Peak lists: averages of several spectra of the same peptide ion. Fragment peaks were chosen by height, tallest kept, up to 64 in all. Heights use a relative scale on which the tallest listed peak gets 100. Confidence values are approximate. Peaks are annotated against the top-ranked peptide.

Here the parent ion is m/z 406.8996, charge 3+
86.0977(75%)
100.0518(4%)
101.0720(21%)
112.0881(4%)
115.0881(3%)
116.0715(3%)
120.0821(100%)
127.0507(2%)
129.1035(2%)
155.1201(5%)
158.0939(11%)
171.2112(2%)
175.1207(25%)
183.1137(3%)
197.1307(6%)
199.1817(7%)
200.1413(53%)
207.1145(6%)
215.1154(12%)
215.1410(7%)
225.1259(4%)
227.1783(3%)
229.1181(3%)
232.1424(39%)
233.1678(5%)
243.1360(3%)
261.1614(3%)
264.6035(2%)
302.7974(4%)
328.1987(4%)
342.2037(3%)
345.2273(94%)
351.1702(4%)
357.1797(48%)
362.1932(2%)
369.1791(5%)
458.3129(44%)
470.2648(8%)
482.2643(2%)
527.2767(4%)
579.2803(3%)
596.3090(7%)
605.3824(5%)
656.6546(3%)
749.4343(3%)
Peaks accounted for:
* 175.1207 = y1+
* 232.1424 = y2+
* 345.2273 = y3+
* 458.3129 = y4+
* 605.3824 = y5+
* 749.4343 = y7+
* 357.1797 = b3+
* 470.2648 = b4+
* 158.0939 = y1-NH3+
* 215.1154 = y2-NH3+
* 328.1987 = y3-NH3+
* 596.3090 = b6-H2O+
* 101.0720 = a1+
* 200.1413 = a2+
* 199.1817 = int(LL-CO)
* 215.1410 = int(EI-CO)
* 225.1259 = int(EI-H2O)
* 227.1783 = int(LL)
* 229.1181 = int(VE)
* 233.1678 = int(FL-CO)
* 243.1360 = int(EI)
* 261.1614 = int(FL)
* 342.2037 = int(VEI)
* 86.0977 = imm L/I
* 112.0881 = imm R-NH3
* 120.0821 = imm F
Peptide: [Carbamidomethyl]-AVEIGSFLLGR (prob. 98%)
Modified residues: carbamidomethylation on the N-terminus; Formula: C55H91N15O16; Calculated monoisotopic mass: 1217.6768 Da; Intensity explained: 90%; Backbone bonds with an ion: 7 of 10; Protein: Tryptophanase (tnaA, P0A853); Species: Escherichia coli

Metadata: Sample organism: Escherichia coli. Fragmentation mode: HCD.